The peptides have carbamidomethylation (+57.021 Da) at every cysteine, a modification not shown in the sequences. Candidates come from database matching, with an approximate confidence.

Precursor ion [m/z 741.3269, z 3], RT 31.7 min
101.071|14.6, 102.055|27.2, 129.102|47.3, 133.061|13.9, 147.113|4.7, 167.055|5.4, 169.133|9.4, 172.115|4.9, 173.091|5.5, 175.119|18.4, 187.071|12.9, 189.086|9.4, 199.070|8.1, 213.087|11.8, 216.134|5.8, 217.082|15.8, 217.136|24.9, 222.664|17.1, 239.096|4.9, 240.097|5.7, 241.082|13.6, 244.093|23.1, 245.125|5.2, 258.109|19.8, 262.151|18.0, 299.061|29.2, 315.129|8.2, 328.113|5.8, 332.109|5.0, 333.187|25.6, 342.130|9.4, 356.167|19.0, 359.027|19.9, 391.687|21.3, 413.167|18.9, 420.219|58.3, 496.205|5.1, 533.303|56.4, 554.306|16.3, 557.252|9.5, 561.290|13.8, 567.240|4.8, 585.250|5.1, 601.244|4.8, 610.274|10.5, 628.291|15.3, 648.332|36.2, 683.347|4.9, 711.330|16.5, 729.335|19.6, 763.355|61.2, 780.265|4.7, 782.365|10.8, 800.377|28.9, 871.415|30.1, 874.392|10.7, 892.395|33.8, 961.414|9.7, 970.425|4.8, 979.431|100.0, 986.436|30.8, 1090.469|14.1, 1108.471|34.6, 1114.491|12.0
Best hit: KSPDEATAADQESEDDLSASR
Estimated confidence: firm, 99%
PTMs: none
Monoisotopic mass: 2220.9618 Da
Precursor error: -1.3 ppm
Backbone bonds with an ion: 17 of 20
From protein: FERM, ARHGEF and pleckstrin domain-containing protein 1 (FARP1, Q9Y4F1)
Position in protein: 877-897
Measured neutral mass: 2220.959 Da
Assignments:
ion	m/z
Imm-Q	101.071
Imm-E	102.055
int AT	173.091
y1	175.119
int AD	187.071
int ES-28	189.086
int ES-18	199.070
int PD	213.087
b2	216.134
int ES	217.082
int QE-18	240.097
int DQ	244.093
y2-17	245.125
int QE	258.109
y2	262.151
int ADQ	315.129
int SED	332.109
y3	333.187
int PDE	342.130
b7-18^2	356.167
b8-18^2	391.687
int PDEA	413.167
y4	420.219
y5	533.303
b5	557.252
int PDEATA	585.250
b6-18	610.274
b6	628.291
y6	648.332
b7-18	711.330
b7	729.335
y7	763.355
b8-18	782.365
b8	800.377
b9	871.415
y8-18	874.392
y8	892.395
y9-18	961.414
y9	979.431
b10	986.436
y10-18	1090.469
y10	1108.471
b11	1114.491

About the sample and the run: Taxonomy: Homo sapiens. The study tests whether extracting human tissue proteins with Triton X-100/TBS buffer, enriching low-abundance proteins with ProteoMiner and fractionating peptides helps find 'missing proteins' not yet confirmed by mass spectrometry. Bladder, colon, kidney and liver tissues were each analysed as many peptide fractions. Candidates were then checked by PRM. Conditions of this sample: material: kidney tissue; method: LC-MS/MS, Q Exactive HF. Peptide fragmentation: HCD.